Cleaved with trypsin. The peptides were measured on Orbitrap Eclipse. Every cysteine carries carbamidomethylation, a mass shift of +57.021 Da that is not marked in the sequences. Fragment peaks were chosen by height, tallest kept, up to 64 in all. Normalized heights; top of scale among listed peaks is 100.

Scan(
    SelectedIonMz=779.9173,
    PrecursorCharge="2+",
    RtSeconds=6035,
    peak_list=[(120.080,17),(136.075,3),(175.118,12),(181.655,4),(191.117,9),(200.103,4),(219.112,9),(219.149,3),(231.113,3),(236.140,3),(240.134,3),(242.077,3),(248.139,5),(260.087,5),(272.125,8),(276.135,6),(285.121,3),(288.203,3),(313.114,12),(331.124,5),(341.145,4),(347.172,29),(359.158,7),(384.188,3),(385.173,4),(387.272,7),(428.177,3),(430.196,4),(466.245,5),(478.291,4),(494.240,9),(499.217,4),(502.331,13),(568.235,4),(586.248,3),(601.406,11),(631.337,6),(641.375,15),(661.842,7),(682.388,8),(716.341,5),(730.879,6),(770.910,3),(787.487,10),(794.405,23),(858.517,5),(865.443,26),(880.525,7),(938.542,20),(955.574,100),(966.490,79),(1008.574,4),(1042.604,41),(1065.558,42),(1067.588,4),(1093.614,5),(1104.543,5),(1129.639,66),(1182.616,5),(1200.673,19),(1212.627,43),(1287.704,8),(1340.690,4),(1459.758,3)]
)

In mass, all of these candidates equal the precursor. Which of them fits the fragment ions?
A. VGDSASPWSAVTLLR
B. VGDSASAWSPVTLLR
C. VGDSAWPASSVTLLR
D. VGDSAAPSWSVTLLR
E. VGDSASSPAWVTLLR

Candidate E. Matches among the b and y ions: 12 for A, 12 for B, 11 for C, 11 for D and 16 for E.

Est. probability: 0.99
Labelled peaks: 175.118 = y1; 242.077 = internal GDS-18; 260.087 = internal GDS; 272.125 = b3; 288.203 = y2; 331.124 = internal GDSA; 341.145 = b4-18; 359.158 = b4; 430.196 = b5; 478.291 = y8^2; 499.217 = b6-18; 502.331 = y4; 586.248 = b7-18; 601.406 = y5; 770.910 = parent-18^2; 787.487 = y6; 858.517 = y7; 938.542 = y8-17; 955.574 = y8; 1042.604 = y9; 1129.639 = y10; 1200.673 = y11; 1287.704 = y12; 1459.758 = y14
Further peaks fit a co-eluting peptide: FAQFVTAYEDIVR (2+), giving 219.112 = b2; 347.172 = b3; 387.272 = y3; 494.240 = b4; 631.337 = y5; 794.405 = y6; 865.443 = y7; 966.490 = y8; 1065.558 = y9; 1212.627 = y10; 1340.690 = y11